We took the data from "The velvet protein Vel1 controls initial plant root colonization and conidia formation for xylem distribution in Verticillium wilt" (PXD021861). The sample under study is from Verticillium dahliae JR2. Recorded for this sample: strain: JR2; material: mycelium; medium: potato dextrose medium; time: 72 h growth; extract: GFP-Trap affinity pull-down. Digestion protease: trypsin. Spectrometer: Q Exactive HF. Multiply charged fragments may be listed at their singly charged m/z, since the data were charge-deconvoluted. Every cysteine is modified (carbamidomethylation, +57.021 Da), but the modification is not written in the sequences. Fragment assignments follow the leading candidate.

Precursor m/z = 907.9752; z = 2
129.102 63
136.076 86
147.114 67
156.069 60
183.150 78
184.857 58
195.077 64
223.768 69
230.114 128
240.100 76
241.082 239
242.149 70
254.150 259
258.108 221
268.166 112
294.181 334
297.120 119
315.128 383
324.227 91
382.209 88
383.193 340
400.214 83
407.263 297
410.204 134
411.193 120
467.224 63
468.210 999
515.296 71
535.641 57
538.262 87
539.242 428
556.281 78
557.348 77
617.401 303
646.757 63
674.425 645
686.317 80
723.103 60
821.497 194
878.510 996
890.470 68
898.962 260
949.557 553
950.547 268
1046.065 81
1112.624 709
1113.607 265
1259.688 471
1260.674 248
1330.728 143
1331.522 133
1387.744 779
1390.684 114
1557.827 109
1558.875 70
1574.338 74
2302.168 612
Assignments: 147.114: y1 +K, 294.181: y2 +F, 407.263: y3 +L, 617.401: y5 +PI, 674.425: y6 +G, 821.497: y7 +F, 878.510: y8 +G, 949.557: y9 +A, 1112.624: y10 +Y, 1259.688: y11 +F, 1330.728: y12 +A, 1387.744: y13 +G, 1557.827: y15 +GL, 258.108: b2 +QE, 315.128: b3 +G, 556.281: b6 +LGA, 129.102: y1-H2O, 240.100: b2-H2O, 241.082: b2-NH3, 297.120: b3-H2O, 410.204: b4-H2O, 411.193: b4-NH3, 467.224: b5-H2O, 468.210: b5-NH3, 538.262: b6-H2O, 539.242: b6-NH3, 686.317: b7-NH3, 1390.684: b14-H2O, 230.114: a2, 898.962: p-H2O(2+), 242.149: internal-LGA, 268.166: internal-GPI, 324.227: internal-PIL, 136.076: imm Y
Peptide: QEGLGAFYAGFGPILFK
Reliability: 0.99
Modified residues: none | Molecular formula: C89H127N19O22 | Monoisotopic mass: 1813.9403 Da | Error: -2.5 ppm | Intensity explained: 75% | Bonds covered: 14 of 16 | Species: Verticillium dahliae | Precursor neutral mass: 1813.936 Da | Order not fixed by the main ion series: Q1-E2, P13-I14